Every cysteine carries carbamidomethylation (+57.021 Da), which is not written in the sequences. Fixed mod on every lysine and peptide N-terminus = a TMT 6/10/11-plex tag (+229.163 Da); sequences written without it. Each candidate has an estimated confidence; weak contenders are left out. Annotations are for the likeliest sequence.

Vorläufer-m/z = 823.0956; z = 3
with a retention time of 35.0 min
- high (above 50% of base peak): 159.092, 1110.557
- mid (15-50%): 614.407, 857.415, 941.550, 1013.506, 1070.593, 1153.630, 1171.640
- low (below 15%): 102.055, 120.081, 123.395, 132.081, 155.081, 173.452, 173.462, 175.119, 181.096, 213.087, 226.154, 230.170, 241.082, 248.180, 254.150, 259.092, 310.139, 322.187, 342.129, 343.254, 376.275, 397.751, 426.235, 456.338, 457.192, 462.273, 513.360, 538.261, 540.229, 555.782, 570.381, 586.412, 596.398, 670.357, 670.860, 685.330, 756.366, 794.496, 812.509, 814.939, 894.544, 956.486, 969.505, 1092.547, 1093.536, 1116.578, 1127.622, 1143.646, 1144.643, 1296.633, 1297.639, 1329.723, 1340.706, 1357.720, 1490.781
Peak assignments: 102.055 -> imm E | 120.081 -> imm F | 155.081 -> internal PG | 159.092 -> imm W | 175.119 -> y_1 | 230.170 -> whole tag | 241.082 -> internal EE-H2O | 254.150 -> internal PGV | 259.092 -> internal EE | 322.187 -> y_2 | 343.254 -> b_1 | 426.235 -> internal PGVTA | 456.338 -> b_2 | 457.192 -> internal PTEE | 513.360 -> b_3 | 538.261 -> y_4 | 555.782 -> y_10++ | 586.412 -> a_4 | 596.398 -> b_4-H2O | 614.407 -> b_4 | 685.330 -> y_5 | 756.366 -> y_6 | 794.496 -> b_6-H2O | 812.509 -> b_6 | 857.415 -> y_7 | 941.550 -> b_7 | 956.486 -> y_8 | 1013.506 -> y_9 | 1070.593 -> b_8 | 1092.547 -> y_10-H2O | 1093.536 -> y_10-NH3 | 1110.557 -> y_10 | 1143.646 -> a_9 | 1144.643 -> a_9 13C | 1153.630 -> b_9-H2O | 1171.640 -> b_9 | 1296.633 -> y_11 | 1297.639 -> y_11 13C | 1329.723 -> a_10 | 1357.720 -> b_10
Suggested sequence: LLGTPTEETWPGVTAFSEFR
Assignment confidence: near certain, 99%
Calculated monoisotopic mass: 2466.2634 Da
Share of listed intensity explained: 83%
Protein's organism: Homo sapiens

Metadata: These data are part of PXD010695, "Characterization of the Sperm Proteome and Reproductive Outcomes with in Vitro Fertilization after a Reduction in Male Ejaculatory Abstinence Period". The sample was obtained from Homo sapiens. Recorded for this sample: material: sperm from semen; clinical group: normal. The digest was prepared with trypsin. Instrument: Orbitrap Fusion; fragmentation: HCD.